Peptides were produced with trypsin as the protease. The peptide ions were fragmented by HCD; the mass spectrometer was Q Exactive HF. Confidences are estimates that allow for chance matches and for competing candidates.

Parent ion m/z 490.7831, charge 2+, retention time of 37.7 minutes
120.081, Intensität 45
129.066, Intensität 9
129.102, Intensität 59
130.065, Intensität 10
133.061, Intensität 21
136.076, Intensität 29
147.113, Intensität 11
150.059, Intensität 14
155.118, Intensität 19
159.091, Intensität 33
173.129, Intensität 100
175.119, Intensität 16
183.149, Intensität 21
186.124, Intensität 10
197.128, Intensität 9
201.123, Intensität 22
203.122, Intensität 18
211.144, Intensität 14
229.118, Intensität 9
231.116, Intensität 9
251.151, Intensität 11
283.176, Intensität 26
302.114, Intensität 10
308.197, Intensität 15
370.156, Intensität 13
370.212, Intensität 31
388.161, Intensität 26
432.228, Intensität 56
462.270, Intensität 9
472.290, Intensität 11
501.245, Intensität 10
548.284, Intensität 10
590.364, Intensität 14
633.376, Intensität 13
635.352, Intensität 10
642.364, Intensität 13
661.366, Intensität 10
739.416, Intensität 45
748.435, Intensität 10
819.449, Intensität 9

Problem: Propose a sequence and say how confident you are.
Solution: {"GALPPLPGKM": "very strong"}

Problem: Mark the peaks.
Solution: 150.059 = y1 +M, 432.228 = y4 +PGK, 642.364 = y6 +PL, 739.416 = y7 +P, 370.212 = y7^2, 462.270 = y9^2 +AL, 129.066 = b2 +GA, 283.176 = internal-PGK, 308.197 = internal-LPP, 590.364 = internal-PPLPGK

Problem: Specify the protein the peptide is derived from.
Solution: Mitochondrial import receptor subunit TOM22 homolog (Tomm22, Q9CPQ3), residues 133 to 142.

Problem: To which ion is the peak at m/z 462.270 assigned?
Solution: m/z 462.270 is y9^2: the last 9 residues (ALPPLPGKM), charge 2+.

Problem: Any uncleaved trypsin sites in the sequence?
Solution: Total missed: 1 (after K9).

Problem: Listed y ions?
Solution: y1, y4, y6, y7 and y9.